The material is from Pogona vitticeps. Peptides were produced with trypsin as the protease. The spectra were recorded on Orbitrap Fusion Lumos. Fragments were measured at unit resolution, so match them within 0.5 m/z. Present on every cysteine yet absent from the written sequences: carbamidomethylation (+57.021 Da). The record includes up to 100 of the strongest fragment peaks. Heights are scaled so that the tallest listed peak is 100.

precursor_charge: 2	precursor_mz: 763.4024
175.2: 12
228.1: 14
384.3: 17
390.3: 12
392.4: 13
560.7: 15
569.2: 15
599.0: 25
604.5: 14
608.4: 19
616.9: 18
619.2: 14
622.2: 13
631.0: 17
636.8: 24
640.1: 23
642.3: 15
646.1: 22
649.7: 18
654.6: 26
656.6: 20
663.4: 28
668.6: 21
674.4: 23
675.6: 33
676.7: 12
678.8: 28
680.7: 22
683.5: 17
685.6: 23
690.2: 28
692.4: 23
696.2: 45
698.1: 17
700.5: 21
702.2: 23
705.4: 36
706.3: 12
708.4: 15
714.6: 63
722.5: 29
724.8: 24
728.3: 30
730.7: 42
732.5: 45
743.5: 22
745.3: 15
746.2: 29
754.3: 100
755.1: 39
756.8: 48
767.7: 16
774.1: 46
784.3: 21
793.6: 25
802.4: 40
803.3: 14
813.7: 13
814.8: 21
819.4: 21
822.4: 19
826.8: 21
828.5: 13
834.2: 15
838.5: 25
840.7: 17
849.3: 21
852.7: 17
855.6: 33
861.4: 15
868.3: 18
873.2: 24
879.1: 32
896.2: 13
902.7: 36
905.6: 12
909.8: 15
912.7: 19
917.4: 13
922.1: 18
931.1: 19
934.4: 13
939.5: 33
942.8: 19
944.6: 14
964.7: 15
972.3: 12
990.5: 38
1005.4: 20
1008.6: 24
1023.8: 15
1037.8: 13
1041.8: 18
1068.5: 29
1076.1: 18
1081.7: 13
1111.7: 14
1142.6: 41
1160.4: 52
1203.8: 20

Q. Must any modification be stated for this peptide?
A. None.

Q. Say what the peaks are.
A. 390.3 (y4); 674.4 (y7); 802.4 (y8); 939.5 (y9); 1068.5 (y10); 599.0 (y11²⁺); 1008.6 (b9); 990.5 (b9-H2O); 754.3 (prec-H2O²⁺); 803.3 (y8+i)

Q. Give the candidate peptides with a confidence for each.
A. SLEKEHQGVQATAK
Confidence: very high, 99%

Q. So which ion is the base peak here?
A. The ion observed at m/z 754.3 is prec-H2O²⁺. It represents the whole peptide after loss of water.